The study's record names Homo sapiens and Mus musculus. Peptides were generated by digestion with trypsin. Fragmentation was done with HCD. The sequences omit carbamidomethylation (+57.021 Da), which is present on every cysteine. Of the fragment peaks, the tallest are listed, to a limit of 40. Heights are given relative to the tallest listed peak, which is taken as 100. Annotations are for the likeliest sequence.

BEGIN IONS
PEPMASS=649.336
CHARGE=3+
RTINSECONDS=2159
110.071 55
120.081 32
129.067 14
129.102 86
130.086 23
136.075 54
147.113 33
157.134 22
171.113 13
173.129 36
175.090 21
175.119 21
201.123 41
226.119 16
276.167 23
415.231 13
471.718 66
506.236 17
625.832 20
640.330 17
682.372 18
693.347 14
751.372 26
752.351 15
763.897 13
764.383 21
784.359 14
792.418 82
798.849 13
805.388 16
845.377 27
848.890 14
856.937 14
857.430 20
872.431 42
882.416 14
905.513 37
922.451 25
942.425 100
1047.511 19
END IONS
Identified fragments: 175.119 y1 +R; 276.167 y2 +T; 845.377 y7; 942.425 y8 +P; 471.718 y8++; 792.418 b7; 905.513 b8 +L; 136.075 immonium Y
Likeliest peptide: KYLTASQLVPPDNQDTR (confidence 90%)
Mods: none | Elemental formula: C84H136N24O29 | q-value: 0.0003 | Observed mass: 1944.986 Da